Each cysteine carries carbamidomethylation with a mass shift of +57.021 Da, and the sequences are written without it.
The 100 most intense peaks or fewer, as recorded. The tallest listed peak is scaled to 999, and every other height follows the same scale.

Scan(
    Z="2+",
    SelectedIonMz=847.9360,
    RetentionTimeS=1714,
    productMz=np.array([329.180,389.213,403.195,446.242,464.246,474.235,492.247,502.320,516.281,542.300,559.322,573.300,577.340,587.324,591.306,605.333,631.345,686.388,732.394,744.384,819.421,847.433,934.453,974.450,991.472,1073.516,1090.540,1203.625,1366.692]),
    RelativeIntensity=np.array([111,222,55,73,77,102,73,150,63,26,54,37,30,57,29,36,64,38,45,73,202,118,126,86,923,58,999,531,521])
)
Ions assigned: y3 +NQK at 389.213, y5 +EI at 631.345, y6 +T at 732.394, y7 +S at 819.421, y8 +D at 934.453, y9 +G at 991.472, y10 +V at 1090.540, y11 +I at 1203.625, y12 +Y at 1366.692, b4 at 329.180, b5 +Y at 492.247, b6 +I at 605.333, y9-NH3 at 974.450, y10-NH3 at 1073.516, b5-H2O at 474.235, b6-H2O at 587.324, b7-H2O at 686.388, a6 at 577.340
Leading candidate: GASIYIVGDSTEINQK
How sure: 99%
PTMs: none; Matched intensity: 85%; Cleavages seen: 9 of 15

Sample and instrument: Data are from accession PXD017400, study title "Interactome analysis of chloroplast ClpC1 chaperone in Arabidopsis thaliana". Sample source (organism): Arabidopsis thaliana. Experimental condition: material: rosette leaf, StrepTactin affinity eluate. Digest: trypsin. The experiment used Q Exactive as its mass spectrometer.